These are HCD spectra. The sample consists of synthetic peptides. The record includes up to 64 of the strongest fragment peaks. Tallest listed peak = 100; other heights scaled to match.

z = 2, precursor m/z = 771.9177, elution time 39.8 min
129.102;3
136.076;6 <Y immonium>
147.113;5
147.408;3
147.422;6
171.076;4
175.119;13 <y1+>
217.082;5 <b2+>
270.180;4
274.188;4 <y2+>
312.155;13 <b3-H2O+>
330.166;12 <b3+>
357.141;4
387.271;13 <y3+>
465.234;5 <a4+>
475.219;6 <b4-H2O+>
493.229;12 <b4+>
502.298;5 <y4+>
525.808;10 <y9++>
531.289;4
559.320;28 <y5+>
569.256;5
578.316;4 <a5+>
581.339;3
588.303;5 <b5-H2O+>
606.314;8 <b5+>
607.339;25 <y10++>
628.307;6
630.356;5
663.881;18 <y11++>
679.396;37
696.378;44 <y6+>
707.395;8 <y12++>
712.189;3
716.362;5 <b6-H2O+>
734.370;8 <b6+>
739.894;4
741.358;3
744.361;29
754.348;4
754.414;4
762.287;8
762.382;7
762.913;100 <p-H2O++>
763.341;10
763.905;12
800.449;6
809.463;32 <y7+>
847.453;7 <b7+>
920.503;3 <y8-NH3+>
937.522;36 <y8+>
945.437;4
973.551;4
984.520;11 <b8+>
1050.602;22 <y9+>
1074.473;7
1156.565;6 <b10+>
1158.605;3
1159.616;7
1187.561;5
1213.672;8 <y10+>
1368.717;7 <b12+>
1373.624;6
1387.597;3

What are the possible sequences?
ESLYLQLHGDLVR
Chance of being right: 0.99

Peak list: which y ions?
y1, y2, y3, y4, y5, y6, y7, y8, y9, y10, y11 and y12.